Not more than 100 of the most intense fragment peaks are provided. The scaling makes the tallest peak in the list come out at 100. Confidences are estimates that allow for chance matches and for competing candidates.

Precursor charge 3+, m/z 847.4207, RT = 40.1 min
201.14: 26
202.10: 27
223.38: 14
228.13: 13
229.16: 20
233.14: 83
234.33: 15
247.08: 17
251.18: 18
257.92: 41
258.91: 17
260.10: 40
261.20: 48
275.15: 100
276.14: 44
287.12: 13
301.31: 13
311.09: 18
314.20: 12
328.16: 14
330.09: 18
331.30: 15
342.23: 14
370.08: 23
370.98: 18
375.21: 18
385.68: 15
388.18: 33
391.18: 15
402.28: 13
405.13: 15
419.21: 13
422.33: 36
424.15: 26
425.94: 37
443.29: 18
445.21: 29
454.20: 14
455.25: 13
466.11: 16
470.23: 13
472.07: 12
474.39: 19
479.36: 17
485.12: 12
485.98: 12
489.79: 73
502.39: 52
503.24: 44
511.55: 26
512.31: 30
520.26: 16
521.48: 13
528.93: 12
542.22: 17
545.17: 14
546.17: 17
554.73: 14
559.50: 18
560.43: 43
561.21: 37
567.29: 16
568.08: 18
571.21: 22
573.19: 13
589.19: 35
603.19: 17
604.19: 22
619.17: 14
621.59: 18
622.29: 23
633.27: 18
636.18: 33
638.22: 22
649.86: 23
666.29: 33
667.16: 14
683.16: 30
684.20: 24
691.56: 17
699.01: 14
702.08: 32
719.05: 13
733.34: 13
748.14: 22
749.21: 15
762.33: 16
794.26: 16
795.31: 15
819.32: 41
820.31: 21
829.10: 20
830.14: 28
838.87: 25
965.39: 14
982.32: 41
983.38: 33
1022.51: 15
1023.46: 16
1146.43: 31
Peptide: HHIDYKLDIYPYYGSDASAAIK [high]
Calculated monoisotopic mass: 2539.2383 Da
Error: +0.8 ppm
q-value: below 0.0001
Residues whose order the peaks leave open: D4-Y5, I9-Y10, S15-D16, A17-S18, I21-K22
Labelled peaks: 275.15 b2, 560.43 y6, 819.32 y9, 982.32 y10, 260.10 y2, 388.18 b3, 666.29 b5, 649.86 b10++, 820.31 y9 13C, 247.08 a2, 762.33 y8, 794.26 b6, 1022.51 b8, 667.16 b5 13C, 454.20 b7++, 402.28 y4, 573.19 y11++, 314.20 y3-NH3

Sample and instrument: The material is from Bacillus subtilis subsp. subtilis NCIB 3610 = ATCC 6051 = DSM 10. Peptides were generated by digestion with trypsin. Ions fragmented via HCD. Fragments were measured at unit resolution, so match them within 0.5 m/z.